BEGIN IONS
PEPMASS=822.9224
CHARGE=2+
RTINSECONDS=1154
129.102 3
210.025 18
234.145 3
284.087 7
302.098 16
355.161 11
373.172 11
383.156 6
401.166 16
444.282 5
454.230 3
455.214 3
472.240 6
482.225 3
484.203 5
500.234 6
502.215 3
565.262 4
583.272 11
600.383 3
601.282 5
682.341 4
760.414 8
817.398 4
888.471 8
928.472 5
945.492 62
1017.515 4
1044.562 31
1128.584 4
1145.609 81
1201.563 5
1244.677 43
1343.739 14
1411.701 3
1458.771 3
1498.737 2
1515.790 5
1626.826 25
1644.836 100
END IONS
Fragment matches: 129.102 = y1-H2O, 234.145 = y2, 284.087 = b3-H2O, 302.098 = b3, 373.172 = a4, 383.156 = b4-H2O, 401.166 = b4, 444.282 = y4, 472.240 = a5, 482.225 = b5-H2O, 500.234 = b5, 502.215 = int. GQC[Carbamidomethyl]R, 583.272 = b6-H2O, 600.383 = y5, 601.282 = b6, 682.341 = b7-H2O, 760.414 = y6, 888.471 = y7, 928.472 = y8-NH3, 945.492 = y8, 1044.562 = y9, 1128.584 = y10-NH3, 1145.609 = y10, 1201.563 = b11, 1244.677 = y11, 1343.739 = y12, 1411.701 = b13, 1458.771 = y13, 1498.737 = b14, 1515.790 = y14, 1644.836 = precursor
What it could be:
1) EGDVVTVGQC[Carbamidomethyl]RPLSK [0.99]
Modifications: carbamidomethylation on C10
Monoisotopic mass: 1643.8301 Da
Bond coverage: 13 of 14
Observed mass: 1643.830 Da

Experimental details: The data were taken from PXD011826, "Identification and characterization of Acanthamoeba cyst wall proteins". The sample material stems from Acanthamoeba castellanii str. Neff. Recorded for this sample: strain: Neff; material: purified mature cyst walls. Proteolysis was carried out with trypsin.